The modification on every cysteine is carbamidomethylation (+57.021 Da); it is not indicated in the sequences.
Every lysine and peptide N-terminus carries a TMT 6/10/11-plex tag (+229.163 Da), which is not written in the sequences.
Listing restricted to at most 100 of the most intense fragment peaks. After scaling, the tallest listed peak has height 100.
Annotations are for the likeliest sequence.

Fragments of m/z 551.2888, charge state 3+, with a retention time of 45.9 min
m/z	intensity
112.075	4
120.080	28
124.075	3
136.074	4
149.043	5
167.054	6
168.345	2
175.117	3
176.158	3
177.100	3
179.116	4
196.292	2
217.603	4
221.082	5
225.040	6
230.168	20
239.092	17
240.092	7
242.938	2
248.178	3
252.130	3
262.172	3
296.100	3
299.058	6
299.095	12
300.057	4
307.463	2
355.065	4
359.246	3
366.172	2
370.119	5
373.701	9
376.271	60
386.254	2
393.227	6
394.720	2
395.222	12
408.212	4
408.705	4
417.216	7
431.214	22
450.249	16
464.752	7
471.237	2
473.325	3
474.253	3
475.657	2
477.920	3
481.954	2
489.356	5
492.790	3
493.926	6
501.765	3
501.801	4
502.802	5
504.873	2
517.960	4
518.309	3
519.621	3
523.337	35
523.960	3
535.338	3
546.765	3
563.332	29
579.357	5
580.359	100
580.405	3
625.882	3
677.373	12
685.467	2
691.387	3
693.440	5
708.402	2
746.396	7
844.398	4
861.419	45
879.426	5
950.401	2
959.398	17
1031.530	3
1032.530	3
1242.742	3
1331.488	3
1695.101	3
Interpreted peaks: y1 = 376.271, y2 = 523.337, y2(2+) = 262.172, y3 = 580.359, y4 = 693.440, b1 = 393.227, b2 = 450.249, b3 = 563.332, b4 = 677.373, b6 = 959.398, y1-NH3 = 359.246, b5-H3PO4 = 746.396, b6-H3PO4 = 861.419, b8-H3PO4 = 1031.530, a3 = 535.338, imm(F) = 120.080, imm(Y) = 136.074, tag ion = 230.168, b8-H3PO4 13C = 1032.530
Top hit: YGLNS[Phospho]DLGFK
Confidence in the match: near certain
Other contenders: none found
PTMs: phosphorylation on S5
Theoretical neutral mass: 1650.8424 Da
Precursor error: +1.3 ppm
Precursor neutral mass: 1650.845 Da
Order not shown by the fragments: S5-D6

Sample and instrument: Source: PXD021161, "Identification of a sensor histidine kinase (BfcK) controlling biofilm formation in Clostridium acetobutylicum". Biological source: Clostridium acetobutylicum. Proteins were digested with trypsin. Data were collected with HCD fragmentation on Q Exactive.